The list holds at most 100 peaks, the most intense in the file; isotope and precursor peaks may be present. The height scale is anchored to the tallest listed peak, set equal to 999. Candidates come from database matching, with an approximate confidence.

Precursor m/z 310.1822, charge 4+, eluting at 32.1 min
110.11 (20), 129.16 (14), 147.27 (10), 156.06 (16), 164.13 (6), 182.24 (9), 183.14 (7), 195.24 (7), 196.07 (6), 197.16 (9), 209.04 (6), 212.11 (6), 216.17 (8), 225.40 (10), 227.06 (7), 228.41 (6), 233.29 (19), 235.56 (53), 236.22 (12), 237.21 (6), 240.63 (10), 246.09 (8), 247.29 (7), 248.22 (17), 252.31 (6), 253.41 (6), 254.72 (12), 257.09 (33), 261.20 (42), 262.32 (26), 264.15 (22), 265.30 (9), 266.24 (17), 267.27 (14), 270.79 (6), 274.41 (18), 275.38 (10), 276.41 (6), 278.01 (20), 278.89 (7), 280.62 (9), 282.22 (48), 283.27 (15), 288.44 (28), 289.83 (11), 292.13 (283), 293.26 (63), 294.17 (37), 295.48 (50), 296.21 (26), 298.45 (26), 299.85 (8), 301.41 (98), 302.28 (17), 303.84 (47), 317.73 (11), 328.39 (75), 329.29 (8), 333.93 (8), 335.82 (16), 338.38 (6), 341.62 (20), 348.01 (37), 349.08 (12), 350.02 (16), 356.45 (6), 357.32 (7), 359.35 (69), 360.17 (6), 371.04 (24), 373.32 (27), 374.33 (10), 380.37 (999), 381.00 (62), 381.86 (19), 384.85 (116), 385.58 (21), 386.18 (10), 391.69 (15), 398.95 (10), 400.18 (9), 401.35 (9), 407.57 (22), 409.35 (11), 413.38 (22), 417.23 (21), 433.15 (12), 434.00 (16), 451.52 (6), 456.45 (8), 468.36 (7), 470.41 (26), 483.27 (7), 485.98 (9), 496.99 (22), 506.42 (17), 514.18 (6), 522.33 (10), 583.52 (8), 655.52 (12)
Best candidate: VPAHLHLPPEK
Match confidence: near certain
Could also be: none
Mods: none
Calculated mass: 1236.6979 Da
Share of listed intensity explained: 49%
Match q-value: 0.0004
Source protein: Huntingtin (Htt, P42859)
Residues: 2214-2224
Protein's organism: Mus musculus
Neutral mass: 1236.700 Da
Fragment assignments: y3+ (373.32); y4+ (470.41); y5++ (292.13); y7++ (417.23); y10+++ (380.37); b6++ (328.39); b7++ (384.85)

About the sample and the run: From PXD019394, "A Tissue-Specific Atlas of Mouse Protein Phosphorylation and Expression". Sample: Mus musculus. Experimental condition: run type: fraction series; material: brain; extract: whole proteome, in-gel tryptic digest; fraction: 2. The protein sample was treated with trypsin for digestion. These are CID spectra acquired on LTQ Orbitrap. Low-resolution MS/MS; allow 0.5 m/z on fragment masses.